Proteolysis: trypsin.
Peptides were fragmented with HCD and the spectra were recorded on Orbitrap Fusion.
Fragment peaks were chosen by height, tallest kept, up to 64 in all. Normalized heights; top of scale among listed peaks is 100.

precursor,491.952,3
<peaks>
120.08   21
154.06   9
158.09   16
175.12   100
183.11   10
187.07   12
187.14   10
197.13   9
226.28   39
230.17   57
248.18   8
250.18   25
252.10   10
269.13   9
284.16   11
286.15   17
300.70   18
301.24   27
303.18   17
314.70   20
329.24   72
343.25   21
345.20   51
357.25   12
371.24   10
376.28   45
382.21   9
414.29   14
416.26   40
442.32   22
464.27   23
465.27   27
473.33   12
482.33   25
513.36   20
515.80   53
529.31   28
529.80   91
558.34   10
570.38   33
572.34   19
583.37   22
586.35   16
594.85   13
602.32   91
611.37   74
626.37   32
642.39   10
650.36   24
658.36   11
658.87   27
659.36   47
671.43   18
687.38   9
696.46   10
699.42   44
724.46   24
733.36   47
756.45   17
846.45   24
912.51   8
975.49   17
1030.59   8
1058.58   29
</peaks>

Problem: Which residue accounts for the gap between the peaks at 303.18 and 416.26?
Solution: gap=113.08; residue=leucine or isoleucine (L/I); residue mass=113.08

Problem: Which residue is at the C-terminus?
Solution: R = arginine.

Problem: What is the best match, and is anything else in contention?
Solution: [TMT6plex]-LRELMGELQR, probability 99%

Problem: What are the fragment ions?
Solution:
ion	m/z
y1	175.12
b7^2	529.80
y5	602.32
b3-17	611.37
cleaved tag	230.17
y6	733.36
y3	416.26
b7	1058.58
b6^2	465.27
b2^2	250.18
b2-17	482.33
y7	846.45
b4-17	724.46
b1	343.25
b3^2	314.70
y8	975.49
y2	303.18
y2-17	286.15
y1-17	158.09
int(GE)	187.07
b4^2	371.24
b6-17	912.51
a7	1030.59

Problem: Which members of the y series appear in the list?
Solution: y1, y2, y3, y5, y6, y7 and y8.